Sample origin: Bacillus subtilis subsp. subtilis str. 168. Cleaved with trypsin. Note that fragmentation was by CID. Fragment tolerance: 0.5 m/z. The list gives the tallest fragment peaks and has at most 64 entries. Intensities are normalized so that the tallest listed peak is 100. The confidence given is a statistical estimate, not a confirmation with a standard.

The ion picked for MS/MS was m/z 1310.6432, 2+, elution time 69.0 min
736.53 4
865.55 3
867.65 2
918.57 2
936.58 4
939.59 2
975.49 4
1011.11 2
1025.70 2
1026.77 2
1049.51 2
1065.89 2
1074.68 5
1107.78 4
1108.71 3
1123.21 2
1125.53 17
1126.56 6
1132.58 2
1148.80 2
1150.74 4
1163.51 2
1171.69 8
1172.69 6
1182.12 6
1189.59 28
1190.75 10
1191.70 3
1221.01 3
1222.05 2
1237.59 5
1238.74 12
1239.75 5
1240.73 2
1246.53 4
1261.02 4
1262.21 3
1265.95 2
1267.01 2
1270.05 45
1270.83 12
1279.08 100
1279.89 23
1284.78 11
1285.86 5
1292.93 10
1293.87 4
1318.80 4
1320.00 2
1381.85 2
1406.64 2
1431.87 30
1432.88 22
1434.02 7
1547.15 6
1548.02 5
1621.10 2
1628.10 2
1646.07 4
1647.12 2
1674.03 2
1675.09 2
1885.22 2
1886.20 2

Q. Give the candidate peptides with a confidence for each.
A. EERM[Oxidation]ENGIVDLPATLAEALEEFK
Confidence: 0.99

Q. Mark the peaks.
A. 736.53 y6, 865.55 y7, 918.57 y8-H2O, 936.58 y8, 975.49 b8, 1049.51 y9, 1074.68 b9, 1132.58 y10-H2O, 1150.74 y10, 1171.69 b10-H2O, 1189.59 b10, 1190.75 b10+i, 1284.78 b11-H2O, 1285.86 b11-H2O+i, 1318.80 y12, 1320.00 y12+i, 1381.85 b12-H2O, 1431.87 y13, 1432.88 y13+i, 1646.07 y15, 1647.12 y15+i

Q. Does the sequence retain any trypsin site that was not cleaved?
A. The peptide has 1, after R3.

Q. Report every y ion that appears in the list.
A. y6, y7, y8, y9, y10, y12, y13 and y15.